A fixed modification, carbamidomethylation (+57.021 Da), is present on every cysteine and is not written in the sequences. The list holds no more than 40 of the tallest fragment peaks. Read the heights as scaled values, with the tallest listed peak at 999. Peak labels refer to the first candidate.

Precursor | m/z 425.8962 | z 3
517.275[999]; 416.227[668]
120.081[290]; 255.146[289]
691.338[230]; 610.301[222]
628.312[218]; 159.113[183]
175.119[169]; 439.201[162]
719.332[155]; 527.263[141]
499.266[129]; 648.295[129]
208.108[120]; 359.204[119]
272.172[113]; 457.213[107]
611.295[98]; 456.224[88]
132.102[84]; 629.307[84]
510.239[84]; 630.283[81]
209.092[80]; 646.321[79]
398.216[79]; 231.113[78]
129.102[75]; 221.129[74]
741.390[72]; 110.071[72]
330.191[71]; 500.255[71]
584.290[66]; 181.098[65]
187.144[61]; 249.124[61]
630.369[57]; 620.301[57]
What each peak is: 175.119 y1 +R, 272.172 y2 +P, 359.204 y3 +S, 416.227 y4 +G, 517.275 y5 +T, 646.321 b6, 255.146 y2-17, 398.216 y4-18, 499.266 y5-18, 208.108 b2-18, 209.092 b2-17, 456.224 b4-18, 457.213 b4-17, 527.263 b5-18, 628.312 b6-18, 741.390 b7-18, 221.129 int(FT-28), 231.113 int(FT-18), 249.124 int(FT), 120.081 imm(F)
ID: QPFTATITGSPR
Match confidence: firm, 99%
Elemental formula: C56H90N16O18
Mass error: +3.8 ppm
Matched intensity: 65%
Cleavages seen: 6 of 11
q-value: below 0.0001
Taxon: Mycobacterium tuberculosis
Observed mass: 1274.667 Da
Stretches of unproven order: Q1-T6

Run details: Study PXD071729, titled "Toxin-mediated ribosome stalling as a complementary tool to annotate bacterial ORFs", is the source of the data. The sample analysed here came from Mycobacterium tuberculosis H37Rv. Cleaved with trypsin. The peptides were measured on Orbitrap Eclipse.